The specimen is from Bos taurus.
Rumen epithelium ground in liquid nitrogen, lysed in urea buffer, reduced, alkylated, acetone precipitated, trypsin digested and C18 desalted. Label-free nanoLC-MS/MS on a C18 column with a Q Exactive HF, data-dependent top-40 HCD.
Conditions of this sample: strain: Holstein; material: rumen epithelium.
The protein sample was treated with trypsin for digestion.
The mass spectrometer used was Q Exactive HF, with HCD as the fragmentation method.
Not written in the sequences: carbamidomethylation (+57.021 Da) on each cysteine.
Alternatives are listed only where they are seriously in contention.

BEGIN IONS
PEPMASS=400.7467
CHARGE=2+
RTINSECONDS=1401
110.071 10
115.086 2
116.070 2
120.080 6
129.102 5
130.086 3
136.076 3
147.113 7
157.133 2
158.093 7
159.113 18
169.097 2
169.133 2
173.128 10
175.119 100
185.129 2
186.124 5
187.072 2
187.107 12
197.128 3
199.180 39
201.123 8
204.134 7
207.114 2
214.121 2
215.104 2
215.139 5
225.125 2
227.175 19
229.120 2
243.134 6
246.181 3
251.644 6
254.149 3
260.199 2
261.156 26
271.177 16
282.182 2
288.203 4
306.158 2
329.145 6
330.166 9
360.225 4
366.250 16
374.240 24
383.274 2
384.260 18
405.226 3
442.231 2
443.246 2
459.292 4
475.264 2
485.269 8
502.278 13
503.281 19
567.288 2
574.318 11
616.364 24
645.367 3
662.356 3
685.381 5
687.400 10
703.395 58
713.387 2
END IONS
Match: ILDVNVK [0.90]
Molecular formula: C36H65N9O11
Mass error: -1.9 ppm
Explained intensity: 17%
Cleavages seen: 6 of 6
Measured neutral mass: 799.479 Da
Assigned peaks:
129.102: y1-18
130.086: y1-17
147.113: y1
199.180: a2
227.175: b2
246.181: y2
360.225: y3
459.292: y4
574.318: y5
687.400: y6